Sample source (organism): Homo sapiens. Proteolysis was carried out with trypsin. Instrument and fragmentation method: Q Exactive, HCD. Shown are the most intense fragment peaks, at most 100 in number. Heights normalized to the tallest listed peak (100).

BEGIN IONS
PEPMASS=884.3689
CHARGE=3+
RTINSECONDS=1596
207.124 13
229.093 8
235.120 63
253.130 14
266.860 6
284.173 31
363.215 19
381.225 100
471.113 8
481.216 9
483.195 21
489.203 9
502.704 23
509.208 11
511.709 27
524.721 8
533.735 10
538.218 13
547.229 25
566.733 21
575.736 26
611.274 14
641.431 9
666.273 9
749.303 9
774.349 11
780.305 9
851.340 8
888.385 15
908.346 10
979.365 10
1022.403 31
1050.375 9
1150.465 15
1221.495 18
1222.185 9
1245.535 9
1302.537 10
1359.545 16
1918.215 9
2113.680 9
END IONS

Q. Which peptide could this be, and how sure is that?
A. AGDQHGGGGGGGGGAGAAGGGGGGENYDDPHK (very strong, 99%)

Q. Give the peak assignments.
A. 284.173 is y2 +HK, 381.225 is y3 +P, 611.274 is y5 +DD, 774.349 is y6 +Y, 888.385 is y7 +N, 1245.535 is y12, 1302.537 is y13 +G, 1359.545 is y14 +G, 509.208 is b5, 851.340 is b11, 908.346 is b12 +G, 483.195 is b13^2 +G, 1022.403 is b14 +G, 511.709 is b14^2, 547.229 is b15^2 +A, 1150.465 is b16 +G, 575.736 is b16^2, 1221.495 is b17 +A, 363.215 is y3-18, 502.704 is b14-18^2, 538.218 is b15-18^2, 566.733 is b16-18^2, 666.273 is b19-18^2, 780.305 is b23-18^2, 481.216 is a5, 207.124 is int. PH-28, 229.093 is int. GGGG, 235.120 is int. PH

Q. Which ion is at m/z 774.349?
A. At m/z 774.349 the ion is y6, which denotes the last 6 residues (YDDPHK), charge 1+.

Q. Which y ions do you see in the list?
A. y2, y3, y5, y6, y7, y12, y13 and y14.

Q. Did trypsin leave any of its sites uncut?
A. None were missed.

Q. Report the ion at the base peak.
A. At m/z 381.225: y3, corresponding to the last 3 residues (PHK), charge 1+.